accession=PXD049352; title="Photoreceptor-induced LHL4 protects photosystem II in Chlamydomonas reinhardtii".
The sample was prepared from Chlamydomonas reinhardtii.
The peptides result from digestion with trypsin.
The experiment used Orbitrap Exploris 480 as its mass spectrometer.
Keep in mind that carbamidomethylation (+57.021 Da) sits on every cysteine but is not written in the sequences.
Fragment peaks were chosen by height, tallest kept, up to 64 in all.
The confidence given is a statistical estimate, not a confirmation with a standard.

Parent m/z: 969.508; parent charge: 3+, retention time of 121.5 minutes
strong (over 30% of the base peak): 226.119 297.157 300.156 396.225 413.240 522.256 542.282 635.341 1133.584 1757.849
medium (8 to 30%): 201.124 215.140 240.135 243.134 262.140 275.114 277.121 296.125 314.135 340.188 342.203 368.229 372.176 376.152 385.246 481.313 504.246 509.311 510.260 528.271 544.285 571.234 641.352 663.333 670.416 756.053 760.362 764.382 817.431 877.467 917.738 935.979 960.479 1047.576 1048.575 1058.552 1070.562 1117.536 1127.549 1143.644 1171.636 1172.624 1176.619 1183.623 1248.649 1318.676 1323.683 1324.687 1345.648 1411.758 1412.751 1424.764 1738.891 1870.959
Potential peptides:
1. AVEIEVPQAVLPDTVFEAVIELPYDK plus a sodium ion in place of a proton (+21.982 Da), site not determined - 0.90
Protein match: Cytochrome f (petA, P23577)
Protein's organism: Chlamydomonas reinhardtii
Matched peaks: TV internal (201.124) | EI-28 internal (215.140) | PQ internal (226.119) | EI internal (243.134) | y2 (262.140) | FE internal (277.121) | PQA internal (297.157) | b3 (300.156) | ELP internal (340.188) | VEI internal (342.203) | EIE internal (372.176) | PYD internal (376.152) | a4 (385.246) | VPQA internal (396.225) | b4 (413.240) | y4-18 (504.246) | PQAVL internal (509.311) | y4 (522.256) | b5 (542.282) | y5 (635.341) | b6 (641.352) | y6 (764.382) | y7 (877.467) | y16^2 (935.979) | y9 (1047.576) | y9 isotope (1048.575) | y20^2 (1133.584) | y10 (1176.619) | y11 (1323.683) | y11 isotope (1324.687) | y15 (1757.849) | y16 (1870.959)